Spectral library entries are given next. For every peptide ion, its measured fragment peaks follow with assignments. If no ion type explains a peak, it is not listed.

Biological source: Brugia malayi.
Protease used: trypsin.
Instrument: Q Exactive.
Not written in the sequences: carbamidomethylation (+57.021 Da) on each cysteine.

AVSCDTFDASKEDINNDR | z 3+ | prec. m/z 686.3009
1423.633, 42 (y12)
1276.559, 82 (y11)
1161.538, 107 (y10)
1090.515, 148 (y9)
1003.468, 54 (y8)
986.456, 32 (y8-NH3)
943.893, 972 (y16++)
935.380, 70 (y16-NH3++)
934.888, 47 (y16-H2O++)
900.377, 176 (y15++)
875.382, 110 (y7)
820.362, 209 (y14++)
762.845, 127 (y13++)
746.341, 139 (y6)
712.323, 102 (y12++)
680.294, 105 (precursor-H2O+++)
662.621, 42 (y17+++)
638.787, 39 (y11++)
631.313, 198 (y5)
629.597, 266 (y16+++)
614.289, 27 (y5-NH3)
600.586, 40 (y15+++)
518.229, 86 (y4)
387.162, 37 (y3-NH3)
377.111, 50 (internal-CDT)
364.151, 34 (internal-DTF)
363.096, 83 (internal-SCD)
346.139, 38 (internal-DTF-H2O)
290.147, 41 (y2)
276.064, 78 (internal-CD)
263.102, 76 (internal-FD)
258.144, 61 (b3)
248.069, 159 (internal-SC)
245.076, 33 (internal-ED)
240.133, 41 (b3-H2O)
230.059, 38 (internal-SC-H2O)
228.134, 33 (internal-IN)
220.074, 48 (internal-SC-CO)
217.081, 82 (internal-DT)
216.133, 51 (internal-SK)
199.071, 33 (internal-DT-H2O)
198.124, 35 (internal-SK-H2O)
187.071, 38 (internal-DA)
175.118, 259 (y1)
171.112, 482 (b2)
143.118, 1000 (a2)
133.043, 89 (imm(C(cam)))
120.081, 181 (imm(F))
112.087, 44 (imm(R-NH3))
102.055, 70 (imm(E))
How sure: 0.99

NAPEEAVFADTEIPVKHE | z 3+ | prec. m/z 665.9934
1285.630, 113 (y11)
1138.562, 80 (y10)
1120.562, 42 (y10-H2O)
1067.526, 66 (y9)
952.505, 88 (y8)
905.941, 641 (y16++)
896.934, 43 (y16-H2O++)
857.913, 84 (y15++ M+1)
857.412, 52 (y15++)
851.451, 37 (y7)
792.891, 75 (y14++)
783.887, 36 (y14-H2O++)
728.873, 60 (y13++ M+1)
728.373, 52 (y13++)
722.413, 72 (y6)
673.313, 84 (internal-PEEAVF)
660.314, 44 (precursor-NH3+++)
643.321, 73 (y11++)
609.331, 662 (y5)
604.295, 908 (y16+++)
526.247, 195 (internal-PEEAV)
512.277, 51 (y4)
462.278, 54 (internal-PVKH)
427.179, 417 (internal-APEE)
413.212, 159 (y3)
356.143, 408 (internal-PEE)
334.138, 63 (internal-FAD)
330.128, 122 (internal-EEA)
325.221, 195 (internal-PVK)
312.117, 67 (internal-EEA-H2O)
305.169, 85 (y5++)
285.117, 667 (y2)
267.107, 68 (y2-H2O)
186.086, 324 (b2)
158.091, 1000 (a2)
120.080, 421 (imm(F))
110.071, 468 (imm(H))
102.055, 210 (imm(E))
How sure: 0.99